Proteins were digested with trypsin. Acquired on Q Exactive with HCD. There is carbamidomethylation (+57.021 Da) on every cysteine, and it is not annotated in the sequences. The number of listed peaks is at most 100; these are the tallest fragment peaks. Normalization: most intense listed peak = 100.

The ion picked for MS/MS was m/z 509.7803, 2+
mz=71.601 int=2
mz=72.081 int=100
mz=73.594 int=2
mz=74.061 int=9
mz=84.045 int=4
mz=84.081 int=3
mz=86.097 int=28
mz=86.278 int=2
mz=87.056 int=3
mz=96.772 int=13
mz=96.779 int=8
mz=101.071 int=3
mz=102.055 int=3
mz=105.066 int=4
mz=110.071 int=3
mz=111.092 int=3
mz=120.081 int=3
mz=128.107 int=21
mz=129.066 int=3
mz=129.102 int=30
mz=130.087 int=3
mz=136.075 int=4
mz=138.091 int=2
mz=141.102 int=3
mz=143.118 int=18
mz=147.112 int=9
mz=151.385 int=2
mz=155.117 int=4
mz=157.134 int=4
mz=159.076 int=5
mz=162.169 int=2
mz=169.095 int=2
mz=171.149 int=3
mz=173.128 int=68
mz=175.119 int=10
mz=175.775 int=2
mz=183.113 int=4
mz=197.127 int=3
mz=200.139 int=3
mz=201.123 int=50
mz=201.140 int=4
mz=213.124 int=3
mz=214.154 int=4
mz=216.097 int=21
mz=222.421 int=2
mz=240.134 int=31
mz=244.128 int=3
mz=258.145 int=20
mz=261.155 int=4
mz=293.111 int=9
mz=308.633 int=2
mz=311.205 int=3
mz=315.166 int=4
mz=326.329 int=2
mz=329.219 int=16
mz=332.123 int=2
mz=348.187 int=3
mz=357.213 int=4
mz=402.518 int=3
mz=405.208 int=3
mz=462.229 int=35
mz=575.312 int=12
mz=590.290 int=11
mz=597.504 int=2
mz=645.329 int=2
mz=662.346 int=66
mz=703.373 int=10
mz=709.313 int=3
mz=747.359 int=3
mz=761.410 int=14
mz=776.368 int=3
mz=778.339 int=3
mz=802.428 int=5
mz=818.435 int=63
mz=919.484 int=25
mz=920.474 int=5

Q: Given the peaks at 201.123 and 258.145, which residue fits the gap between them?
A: Gap: 57.022 | Match: glycine (G) | Residue mass: 57.021

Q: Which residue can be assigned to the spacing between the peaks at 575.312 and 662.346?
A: A difference of 87.034 is observed; it matches serine (S), residue mass 87.032.

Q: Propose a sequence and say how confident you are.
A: VTGVSLGGSNK
Confidence: secure, 99%

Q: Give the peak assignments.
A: 72.081 -> imm(V); 74.061 -> imm(T); 84.081 -> imm(K-NH3); 86.097 -> imm(L/I); 87.056 -> imm(N); 129.102 -> y1-H2O+; 130.087 -> y1-NH3+; 147.112 -> y1+; 159.076 -> int TG; 173.128 -> a2+; 183.113 -> b2-H2O+; 201.123 -> b2+; 240.134 -> b3-H2O+; 244.128 -> y2-NH3+; 258.145 -> b3+; 261.155 -> y2+; 315.166 -> int SLGG; 329.219 -> a4+; 348.187 -> y3+; 357.213 -> b4+; 405.208 -> y4+; 462.229 -> y5+; 575.312 -> y6+; 662.346 -> y7+; 761.410 -> y8+; 818.435 -> y9+; 919.484 -> y10+

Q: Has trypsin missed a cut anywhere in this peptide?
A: No missed sites.

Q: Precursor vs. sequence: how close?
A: We calculate m/z 509.7800, so the error is +0.6 ppm.

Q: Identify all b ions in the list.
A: b2, b3 and b4.

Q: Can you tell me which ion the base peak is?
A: m/z 72.081 = imm(V); the immonium ion of valine.